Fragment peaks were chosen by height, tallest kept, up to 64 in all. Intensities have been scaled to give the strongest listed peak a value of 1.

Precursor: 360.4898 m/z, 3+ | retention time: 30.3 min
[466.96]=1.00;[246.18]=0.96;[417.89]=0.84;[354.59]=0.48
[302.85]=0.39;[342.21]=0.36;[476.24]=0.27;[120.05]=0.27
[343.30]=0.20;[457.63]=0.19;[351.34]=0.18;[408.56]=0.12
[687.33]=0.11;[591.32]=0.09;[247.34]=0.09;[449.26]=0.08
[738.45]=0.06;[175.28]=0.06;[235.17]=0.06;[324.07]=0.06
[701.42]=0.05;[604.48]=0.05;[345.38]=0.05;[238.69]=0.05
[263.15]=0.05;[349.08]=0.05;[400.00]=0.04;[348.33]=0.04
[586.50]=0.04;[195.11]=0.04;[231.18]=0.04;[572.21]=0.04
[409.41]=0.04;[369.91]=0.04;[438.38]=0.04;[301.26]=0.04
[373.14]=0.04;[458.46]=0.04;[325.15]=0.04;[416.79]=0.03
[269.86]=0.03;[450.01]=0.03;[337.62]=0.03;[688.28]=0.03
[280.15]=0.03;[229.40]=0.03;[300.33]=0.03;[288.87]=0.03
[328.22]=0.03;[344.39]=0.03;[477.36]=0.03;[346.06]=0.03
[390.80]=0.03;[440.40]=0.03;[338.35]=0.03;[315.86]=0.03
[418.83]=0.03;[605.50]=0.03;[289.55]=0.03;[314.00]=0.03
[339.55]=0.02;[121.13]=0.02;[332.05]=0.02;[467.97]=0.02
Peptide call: FGHFDDDAR
Estimated confidence: 99%
Modified residues: none
Elemental formula: C47H62N14O16
Calculated monoisotopic mass: 1078.4468 Da
Bonds covered: 6 of 8
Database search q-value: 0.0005
Protein match: Cellobiose phosphorylase (SAMN02745229_03501, A0A1M6DC32)
Species: Butyrivibrio fibrisolvens
Order not shown by the fragments: G2-H3
Peak labels: imm. F 120.05, y1 175.28, y2 246.18, b5^2 302.85, b3 342.21, b6-18^2 351.34, precursor-18^3 354.59, b7^2 417.89, y8^2 466.96, y4 476.24, y4 13C 477.36, y5 591.32, y6 738.45

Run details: Pellets sonicated, supernatant proteins enriched with StrataClean beads; SDS-PAGE lanes cut and in-gel digested (pairwise pellets: S-Trap plus basic pH RP fractionation). C18 nanoLC 100 min gradient, CID on LTQ Orbitrap, Orbitrap Velos Pro or Orbitrap Elite. Digestion was done with trypsin. Fragmentation was done with CID. Fragments were measured at unit resolution, so match them within 0.5 m/z.